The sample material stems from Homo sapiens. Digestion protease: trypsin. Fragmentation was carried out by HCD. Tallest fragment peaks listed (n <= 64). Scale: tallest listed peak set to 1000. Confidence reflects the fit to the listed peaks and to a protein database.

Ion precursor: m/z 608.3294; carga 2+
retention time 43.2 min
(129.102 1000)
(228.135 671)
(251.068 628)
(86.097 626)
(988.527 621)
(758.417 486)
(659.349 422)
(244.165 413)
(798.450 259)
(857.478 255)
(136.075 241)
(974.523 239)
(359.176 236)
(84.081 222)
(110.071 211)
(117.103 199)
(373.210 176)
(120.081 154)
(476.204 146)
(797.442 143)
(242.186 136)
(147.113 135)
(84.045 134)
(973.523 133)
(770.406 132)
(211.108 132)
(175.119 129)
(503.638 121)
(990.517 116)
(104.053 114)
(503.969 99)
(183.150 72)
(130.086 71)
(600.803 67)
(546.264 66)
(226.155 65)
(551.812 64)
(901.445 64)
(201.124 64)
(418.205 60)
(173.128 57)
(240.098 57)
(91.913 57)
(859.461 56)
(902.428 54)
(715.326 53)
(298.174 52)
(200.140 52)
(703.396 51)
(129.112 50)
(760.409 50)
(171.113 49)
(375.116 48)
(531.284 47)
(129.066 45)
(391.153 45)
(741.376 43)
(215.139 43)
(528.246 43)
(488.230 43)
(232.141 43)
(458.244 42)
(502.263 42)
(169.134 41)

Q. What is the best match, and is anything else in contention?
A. VQMVVIQGEGR - secure

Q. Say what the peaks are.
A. 84.045 (Imm-E-H2O); 86.097 (Imm-L/I); 104.053 (Imm-M); 175.119 (y_1); 200.140 (a_2); 211.108 (b_2-NH3); 228.135 (b_2); 232.141 (y_2); 359.176 (b_3); 418.205 (y_4); 458.244 (b_4); 546.264 (y_5); 659.349 (y_6); 758.417 (y_7); 798.450 (b_7); 857.478 (y_8); 988.527 (y_9)

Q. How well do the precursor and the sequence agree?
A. Compared with the calculated m/z (608.3293), the error amounts to +0.1 ppm.

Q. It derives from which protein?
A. Zinc finger protein 142 (ZNF142, P52746), residues 824 to 834.

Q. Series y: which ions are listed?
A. y1, y2, y4, y5, y6, y7, y8 and y9.